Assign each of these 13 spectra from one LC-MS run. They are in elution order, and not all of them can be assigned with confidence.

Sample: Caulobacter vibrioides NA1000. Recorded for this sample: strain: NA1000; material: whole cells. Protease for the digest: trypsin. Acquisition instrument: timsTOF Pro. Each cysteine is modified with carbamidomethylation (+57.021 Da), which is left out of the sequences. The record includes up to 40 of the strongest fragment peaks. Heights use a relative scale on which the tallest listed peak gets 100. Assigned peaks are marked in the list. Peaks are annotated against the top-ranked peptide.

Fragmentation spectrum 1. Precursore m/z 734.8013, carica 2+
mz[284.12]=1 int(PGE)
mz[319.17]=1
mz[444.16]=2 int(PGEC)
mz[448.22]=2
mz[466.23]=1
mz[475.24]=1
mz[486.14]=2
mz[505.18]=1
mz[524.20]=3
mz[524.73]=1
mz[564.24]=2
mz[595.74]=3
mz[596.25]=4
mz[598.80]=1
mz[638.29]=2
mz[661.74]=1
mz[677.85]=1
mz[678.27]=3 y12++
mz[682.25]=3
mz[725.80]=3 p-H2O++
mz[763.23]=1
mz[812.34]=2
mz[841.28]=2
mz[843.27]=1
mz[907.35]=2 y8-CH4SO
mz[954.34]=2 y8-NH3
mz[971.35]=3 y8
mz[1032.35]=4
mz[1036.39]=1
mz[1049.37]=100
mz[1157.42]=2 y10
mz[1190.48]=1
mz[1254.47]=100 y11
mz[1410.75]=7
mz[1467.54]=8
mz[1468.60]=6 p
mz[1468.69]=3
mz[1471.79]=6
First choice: LTPGECTDGM[+15.9949]SER [90%]
Mods: oxidation on M10

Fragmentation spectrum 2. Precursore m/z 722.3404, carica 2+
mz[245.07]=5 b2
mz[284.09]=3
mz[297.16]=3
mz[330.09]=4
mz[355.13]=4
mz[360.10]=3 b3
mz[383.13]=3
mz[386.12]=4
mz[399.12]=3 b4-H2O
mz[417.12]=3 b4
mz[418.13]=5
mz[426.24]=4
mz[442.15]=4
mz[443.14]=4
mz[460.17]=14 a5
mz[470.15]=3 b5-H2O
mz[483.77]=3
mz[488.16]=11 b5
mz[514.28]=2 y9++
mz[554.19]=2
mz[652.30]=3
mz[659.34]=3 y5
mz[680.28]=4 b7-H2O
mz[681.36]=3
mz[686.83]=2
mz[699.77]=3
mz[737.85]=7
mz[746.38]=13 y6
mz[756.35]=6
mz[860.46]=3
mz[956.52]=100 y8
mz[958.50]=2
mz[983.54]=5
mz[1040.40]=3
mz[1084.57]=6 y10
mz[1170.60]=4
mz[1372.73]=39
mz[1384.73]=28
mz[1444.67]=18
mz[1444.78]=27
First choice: DEDGAPLSNQEIR [99%]
Mods: none

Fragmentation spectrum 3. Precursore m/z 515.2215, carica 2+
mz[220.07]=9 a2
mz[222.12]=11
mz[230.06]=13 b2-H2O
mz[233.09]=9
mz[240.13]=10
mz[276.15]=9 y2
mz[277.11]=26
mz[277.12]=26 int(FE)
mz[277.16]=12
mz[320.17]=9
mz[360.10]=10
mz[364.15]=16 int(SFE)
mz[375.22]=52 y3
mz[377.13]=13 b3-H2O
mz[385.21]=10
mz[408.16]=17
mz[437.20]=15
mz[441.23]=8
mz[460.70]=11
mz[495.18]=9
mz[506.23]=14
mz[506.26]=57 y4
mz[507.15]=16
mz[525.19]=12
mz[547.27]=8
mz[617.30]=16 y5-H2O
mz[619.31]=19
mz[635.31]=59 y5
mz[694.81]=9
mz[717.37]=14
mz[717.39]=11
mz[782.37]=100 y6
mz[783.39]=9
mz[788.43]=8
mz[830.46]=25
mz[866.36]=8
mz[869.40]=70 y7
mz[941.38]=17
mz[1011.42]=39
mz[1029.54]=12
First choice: CSFEMVEK [99%]
Mods: only the fixed ones

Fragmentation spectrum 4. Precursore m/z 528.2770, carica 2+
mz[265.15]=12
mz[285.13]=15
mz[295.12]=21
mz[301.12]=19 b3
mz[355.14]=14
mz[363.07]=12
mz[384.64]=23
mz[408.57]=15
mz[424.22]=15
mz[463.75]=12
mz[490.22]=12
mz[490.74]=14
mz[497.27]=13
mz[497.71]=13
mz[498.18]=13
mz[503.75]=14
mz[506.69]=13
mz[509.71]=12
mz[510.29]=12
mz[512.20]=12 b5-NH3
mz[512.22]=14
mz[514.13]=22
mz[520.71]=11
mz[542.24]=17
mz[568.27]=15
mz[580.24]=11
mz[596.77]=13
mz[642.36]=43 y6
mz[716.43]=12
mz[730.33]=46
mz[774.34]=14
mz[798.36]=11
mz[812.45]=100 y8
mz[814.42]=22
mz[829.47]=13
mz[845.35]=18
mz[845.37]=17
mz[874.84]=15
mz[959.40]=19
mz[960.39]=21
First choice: DQGLDPIAAR [90%]
Mods: none

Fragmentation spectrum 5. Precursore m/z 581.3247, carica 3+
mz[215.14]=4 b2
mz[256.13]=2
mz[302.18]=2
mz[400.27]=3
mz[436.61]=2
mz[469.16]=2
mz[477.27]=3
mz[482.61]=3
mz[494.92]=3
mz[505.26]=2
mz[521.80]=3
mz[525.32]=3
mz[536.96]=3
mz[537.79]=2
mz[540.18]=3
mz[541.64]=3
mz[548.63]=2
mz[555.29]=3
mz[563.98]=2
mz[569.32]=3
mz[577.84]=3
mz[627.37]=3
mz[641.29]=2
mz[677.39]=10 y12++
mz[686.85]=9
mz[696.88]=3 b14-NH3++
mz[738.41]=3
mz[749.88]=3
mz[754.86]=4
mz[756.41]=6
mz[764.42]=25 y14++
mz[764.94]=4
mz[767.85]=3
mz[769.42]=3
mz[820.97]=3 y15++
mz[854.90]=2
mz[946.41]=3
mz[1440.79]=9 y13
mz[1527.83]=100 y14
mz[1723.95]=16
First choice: TLSSTTPRPLIAGNWK [90%]
Mods: none

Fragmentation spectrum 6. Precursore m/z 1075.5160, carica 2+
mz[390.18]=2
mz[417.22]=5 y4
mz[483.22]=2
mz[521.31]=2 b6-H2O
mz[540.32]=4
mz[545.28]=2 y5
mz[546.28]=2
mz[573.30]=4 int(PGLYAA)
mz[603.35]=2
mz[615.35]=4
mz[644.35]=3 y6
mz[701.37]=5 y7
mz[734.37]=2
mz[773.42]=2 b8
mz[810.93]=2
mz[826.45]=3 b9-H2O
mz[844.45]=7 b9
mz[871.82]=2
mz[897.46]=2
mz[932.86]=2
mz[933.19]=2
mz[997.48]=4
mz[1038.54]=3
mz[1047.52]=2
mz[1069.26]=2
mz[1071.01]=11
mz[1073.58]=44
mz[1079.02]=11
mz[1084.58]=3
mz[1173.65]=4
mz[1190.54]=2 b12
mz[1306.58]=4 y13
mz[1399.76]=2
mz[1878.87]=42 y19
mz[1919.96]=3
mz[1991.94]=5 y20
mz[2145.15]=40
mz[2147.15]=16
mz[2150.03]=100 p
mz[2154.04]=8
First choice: ASLPGLYAAGECASTGVQGANR [90%]
Mods: only the fixed ones

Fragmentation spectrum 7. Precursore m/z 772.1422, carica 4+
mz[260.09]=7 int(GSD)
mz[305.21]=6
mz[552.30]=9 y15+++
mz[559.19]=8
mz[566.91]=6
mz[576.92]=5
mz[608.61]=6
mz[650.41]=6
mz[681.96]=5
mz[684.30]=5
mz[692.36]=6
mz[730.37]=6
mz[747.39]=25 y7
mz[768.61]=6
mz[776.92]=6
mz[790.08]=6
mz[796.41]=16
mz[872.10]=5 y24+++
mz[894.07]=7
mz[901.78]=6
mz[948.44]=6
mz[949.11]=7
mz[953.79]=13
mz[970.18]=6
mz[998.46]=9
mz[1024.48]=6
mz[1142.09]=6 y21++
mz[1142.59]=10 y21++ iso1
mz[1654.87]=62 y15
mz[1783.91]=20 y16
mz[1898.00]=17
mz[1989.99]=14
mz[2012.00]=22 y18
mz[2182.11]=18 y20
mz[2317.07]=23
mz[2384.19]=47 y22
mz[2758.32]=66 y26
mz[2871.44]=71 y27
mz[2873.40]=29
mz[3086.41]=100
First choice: TLIGSDDTTGLDLEPVQRPSKDEAMAAVR [90%]
Mods: none

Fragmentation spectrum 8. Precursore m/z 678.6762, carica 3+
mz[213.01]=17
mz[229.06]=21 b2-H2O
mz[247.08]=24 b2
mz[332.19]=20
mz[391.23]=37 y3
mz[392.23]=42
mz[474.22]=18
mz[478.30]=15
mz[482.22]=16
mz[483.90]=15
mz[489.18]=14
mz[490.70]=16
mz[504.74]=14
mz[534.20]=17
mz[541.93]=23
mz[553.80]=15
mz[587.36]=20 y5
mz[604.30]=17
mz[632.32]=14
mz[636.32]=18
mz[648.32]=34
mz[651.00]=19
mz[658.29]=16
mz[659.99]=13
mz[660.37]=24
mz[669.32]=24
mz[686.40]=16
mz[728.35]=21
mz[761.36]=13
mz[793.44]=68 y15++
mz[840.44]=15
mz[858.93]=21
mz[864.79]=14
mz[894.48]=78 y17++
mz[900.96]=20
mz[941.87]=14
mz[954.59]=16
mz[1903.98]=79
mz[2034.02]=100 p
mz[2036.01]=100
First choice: MDAMNDFGAKPAVVPVPFK [60%]

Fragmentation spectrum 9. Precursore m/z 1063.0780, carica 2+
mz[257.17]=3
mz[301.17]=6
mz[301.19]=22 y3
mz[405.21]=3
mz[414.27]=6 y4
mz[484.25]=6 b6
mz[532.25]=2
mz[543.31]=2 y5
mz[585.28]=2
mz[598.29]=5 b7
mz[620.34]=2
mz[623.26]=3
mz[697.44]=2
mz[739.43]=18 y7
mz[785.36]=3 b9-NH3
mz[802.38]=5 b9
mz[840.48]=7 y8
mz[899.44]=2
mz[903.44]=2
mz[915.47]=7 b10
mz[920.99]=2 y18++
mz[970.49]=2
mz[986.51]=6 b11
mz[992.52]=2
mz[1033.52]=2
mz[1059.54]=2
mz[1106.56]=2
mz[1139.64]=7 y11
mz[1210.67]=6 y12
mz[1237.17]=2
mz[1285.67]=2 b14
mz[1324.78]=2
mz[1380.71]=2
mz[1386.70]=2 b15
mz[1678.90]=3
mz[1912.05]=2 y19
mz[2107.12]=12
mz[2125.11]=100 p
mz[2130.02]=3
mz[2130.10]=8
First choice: AAAAQANGFLAGEITPVEIPGK [90%]
Mods: none

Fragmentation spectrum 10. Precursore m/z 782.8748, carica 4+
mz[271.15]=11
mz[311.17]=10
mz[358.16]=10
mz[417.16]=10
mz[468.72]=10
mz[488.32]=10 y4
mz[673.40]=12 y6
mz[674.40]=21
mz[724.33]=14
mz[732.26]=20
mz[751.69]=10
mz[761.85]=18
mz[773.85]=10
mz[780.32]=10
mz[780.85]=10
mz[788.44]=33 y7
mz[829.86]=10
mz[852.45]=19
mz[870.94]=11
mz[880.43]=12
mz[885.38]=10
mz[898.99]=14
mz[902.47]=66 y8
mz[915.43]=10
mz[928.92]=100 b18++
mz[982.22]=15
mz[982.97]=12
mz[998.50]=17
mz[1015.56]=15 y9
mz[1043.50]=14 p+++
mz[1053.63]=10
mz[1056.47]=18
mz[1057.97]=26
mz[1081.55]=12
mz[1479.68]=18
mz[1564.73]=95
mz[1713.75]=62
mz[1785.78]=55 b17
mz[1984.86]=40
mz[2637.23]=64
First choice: YEDHDAYGAHTLGQVGAAWALNDNATVLR [90%]
Mods: none

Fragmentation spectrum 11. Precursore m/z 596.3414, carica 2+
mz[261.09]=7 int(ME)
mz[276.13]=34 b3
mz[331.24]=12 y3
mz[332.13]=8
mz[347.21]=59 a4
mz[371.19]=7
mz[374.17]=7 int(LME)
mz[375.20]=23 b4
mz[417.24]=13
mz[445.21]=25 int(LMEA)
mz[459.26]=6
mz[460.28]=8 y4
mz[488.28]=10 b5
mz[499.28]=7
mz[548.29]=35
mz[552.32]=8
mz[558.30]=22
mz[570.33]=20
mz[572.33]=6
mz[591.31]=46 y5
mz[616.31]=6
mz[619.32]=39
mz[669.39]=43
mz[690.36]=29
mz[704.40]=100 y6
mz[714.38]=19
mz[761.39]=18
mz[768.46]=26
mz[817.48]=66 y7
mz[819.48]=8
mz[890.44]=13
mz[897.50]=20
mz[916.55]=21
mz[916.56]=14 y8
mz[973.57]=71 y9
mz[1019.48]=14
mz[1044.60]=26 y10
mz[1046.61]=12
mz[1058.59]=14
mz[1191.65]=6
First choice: FAGVILMEAIK [99%]
Mods: none
Another precursor seems to contribute: KAVEAAVVEEAAAMLER/3 at m/z 596.31, with y3 417.24, b5 499.28, y4 548.29, b6 570.33, y5 619.32, b7 669.39, y6 690.36, y7 761.39, b8 768.46, y8 890.44, b9 897.50, y9 1019.48

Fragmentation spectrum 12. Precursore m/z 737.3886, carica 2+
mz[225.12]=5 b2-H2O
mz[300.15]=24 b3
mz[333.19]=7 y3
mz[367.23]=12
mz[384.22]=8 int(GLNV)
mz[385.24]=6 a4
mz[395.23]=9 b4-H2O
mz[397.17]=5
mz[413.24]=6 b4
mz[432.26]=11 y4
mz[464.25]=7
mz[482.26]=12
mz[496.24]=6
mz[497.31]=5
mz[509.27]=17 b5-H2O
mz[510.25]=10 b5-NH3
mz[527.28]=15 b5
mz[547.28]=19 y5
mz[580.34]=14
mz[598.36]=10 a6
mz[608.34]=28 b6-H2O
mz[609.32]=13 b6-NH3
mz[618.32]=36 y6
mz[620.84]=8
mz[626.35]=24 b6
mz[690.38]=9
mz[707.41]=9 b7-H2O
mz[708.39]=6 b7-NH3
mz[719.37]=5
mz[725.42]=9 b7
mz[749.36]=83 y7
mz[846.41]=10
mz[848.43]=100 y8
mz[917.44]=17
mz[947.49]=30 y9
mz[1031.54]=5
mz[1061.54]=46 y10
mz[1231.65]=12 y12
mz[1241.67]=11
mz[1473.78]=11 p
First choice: ELGLNVVMADVTGR [99%]
Mods: none

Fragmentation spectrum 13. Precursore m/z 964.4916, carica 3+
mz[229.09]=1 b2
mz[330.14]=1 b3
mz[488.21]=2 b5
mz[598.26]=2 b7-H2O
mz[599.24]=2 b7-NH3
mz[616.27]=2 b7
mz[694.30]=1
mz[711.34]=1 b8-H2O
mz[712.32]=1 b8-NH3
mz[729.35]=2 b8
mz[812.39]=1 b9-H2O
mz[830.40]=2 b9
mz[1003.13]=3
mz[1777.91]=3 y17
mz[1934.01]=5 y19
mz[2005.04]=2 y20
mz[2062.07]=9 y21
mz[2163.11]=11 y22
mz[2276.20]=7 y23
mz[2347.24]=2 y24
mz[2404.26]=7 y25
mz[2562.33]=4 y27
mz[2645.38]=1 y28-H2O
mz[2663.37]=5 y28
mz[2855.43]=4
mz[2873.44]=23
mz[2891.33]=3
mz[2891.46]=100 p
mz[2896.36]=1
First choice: NNTGTGALTGAGVGAVLGYLTNTNKGEQGR [90%]
Mods: none